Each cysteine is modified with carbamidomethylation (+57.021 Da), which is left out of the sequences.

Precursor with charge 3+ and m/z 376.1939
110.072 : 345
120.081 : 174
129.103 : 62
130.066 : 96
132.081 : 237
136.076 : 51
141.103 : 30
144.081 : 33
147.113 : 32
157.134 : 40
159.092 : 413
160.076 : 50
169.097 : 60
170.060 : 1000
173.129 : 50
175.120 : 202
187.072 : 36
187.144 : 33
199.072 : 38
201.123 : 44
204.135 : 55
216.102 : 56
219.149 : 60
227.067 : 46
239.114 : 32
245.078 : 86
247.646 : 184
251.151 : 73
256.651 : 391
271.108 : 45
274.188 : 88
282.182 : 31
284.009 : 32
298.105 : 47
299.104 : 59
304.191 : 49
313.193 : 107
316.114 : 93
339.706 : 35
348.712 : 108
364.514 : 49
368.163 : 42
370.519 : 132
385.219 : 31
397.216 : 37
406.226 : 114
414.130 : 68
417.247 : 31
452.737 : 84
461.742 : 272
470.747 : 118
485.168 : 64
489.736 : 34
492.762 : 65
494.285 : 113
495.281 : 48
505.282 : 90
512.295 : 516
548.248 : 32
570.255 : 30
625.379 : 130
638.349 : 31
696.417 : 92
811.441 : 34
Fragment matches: 175.120 = y1, 274.188 = y2, 512.295 = y4, 256.651 = y4(2+), 625.379 = y5, 313.193 = y5(2+), 696.417 = y6, 348.712 = y6(2+), 811.441 = y7, 406.226 = y7(2+), 470.747 = y8(2+), 494.285 = y4-H2O, 247.646 = y4-H2O(2+), 304.191 = y5-H2O(2+), 339.706 = y6-H2O(2+), 397.216 = y7-H2O(2+), 461.742 = y8-H2O(2+), 370.519 = precursor-NH3(3+), 173.129 = int TV-CO, 187.072 = int DA, 201.123 = int TV, 227.067 = int ED-H2O, 239.114 = int HT, 245.078 = int ED, 251.151 = int LH, 298.105 = int EDA-H2O, 316.114 = int EDA, 110.072 = Imm-H, 159.092 = Imm-W
Best candidate: WEDALHTVR - 99%
PTMs: none
Formula: C50H75N15O15
Bonds covered: 7 of 8
Protein match: Dual specificity protein phosphatase 22 (DUSP22, Q9NRW4)
Position in protein: 111-119
Protein's organism: Homo sapiens
Neutral mass: 1125.560 Da
Order taken from the database: H6-T7

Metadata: The sample was prepared from Homo sapiens. For these spectra the fragmentation method was HCD.